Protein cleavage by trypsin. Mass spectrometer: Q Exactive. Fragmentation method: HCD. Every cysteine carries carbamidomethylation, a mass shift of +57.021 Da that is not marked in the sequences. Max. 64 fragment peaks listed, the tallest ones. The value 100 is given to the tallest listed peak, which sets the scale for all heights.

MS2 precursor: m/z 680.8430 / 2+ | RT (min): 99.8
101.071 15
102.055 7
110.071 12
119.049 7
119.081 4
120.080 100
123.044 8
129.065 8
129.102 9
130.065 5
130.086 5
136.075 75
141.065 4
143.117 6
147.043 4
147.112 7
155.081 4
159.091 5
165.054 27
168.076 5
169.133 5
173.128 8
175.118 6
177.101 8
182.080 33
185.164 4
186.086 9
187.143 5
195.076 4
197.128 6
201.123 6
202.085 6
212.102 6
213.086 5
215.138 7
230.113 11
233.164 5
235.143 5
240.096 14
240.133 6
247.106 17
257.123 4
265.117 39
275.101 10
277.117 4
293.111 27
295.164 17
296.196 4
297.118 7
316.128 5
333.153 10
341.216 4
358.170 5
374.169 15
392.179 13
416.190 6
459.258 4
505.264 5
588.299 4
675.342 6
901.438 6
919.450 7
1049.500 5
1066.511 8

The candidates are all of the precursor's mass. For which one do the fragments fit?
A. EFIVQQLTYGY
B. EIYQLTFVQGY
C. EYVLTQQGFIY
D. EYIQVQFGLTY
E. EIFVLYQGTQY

The answer is C.

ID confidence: very strong
Explained peaks:
182.080	y1
295.164	y2
293.111	b2
392.179	b3
505.264	b4
919.450	b8
1066.511	b9
275.101	b2-H2O
374.169	b3-H2O
588.299	b5-H2O
901.438	b8-H2O
102.055	a1
265.117	a2
186.086	int(QG)
187.143	int(LT-CO)
197.128	int(LT-H2O)
212.102	int(TQ-H2O)
215.138	int(LT)
230.113	int(TQ)
257.123	int(QQ)
333.153	int(QGF)
358.170	int(TQQ)
101.071	imm(Q)
120.080	imm(F)
136.075	imm(Y)